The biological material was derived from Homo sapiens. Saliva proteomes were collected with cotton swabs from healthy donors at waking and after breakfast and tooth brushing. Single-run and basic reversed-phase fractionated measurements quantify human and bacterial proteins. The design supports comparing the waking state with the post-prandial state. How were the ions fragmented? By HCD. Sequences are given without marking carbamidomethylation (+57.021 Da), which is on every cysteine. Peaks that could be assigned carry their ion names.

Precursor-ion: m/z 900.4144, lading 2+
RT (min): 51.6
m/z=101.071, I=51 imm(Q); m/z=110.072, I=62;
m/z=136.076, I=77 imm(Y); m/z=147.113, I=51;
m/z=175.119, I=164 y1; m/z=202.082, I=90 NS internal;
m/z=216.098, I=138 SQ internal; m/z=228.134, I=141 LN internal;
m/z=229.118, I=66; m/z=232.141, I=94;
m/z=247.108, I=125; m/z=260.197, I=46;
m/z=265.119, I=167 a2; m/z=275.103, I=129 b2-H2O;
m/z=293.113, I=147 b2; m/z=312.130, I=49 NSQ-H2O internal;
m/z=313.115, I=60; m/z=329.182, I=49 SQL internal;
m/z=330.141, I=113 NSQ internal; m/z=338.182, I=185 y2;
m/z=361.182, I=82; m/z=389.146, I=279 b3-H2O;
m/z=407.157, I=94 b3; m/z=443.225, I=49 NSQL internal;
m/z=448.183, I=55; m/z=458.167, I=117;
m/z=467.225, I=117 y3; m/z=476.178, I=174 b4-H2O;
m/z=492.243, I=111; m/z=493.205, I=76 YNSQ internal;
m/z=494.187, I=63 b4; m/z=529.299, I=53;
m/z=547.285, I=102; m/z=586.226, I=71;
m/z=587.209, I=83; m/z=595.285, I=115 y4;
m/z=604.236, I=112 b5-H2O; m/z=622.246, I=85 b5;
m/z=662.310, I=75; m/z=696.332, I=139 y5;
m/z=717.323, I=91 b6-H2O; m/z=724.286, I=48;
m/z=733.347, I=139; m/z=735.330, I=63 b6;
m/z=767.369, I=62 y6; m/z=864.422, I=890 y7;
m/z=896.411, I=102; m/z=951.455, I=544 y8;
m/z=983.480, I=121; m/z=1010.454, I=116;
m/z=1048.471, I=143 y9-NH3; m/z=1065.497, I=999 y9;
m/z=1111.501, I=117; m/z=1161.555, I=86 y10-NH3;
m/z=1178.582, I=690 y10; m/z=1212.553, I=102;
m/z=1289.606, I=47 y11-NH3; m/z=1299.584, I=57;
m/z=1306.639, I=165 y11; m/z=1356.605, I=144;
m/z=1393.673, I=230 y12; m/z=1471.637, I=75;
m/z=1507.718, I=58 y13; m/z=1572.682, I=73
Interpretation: EYNSQLNSPATQEYR
Match confidence: 99%
Molecular formula: C76H114N22O29
Precursor error: +1.1 ppm
Share of listed intensity explained: 75%
Backbone bonds with an ion: 13 of 14
Organism: Homo sapiens
Measured neutral mass: 1798.814 Da
Order taken from the database: E1-Y2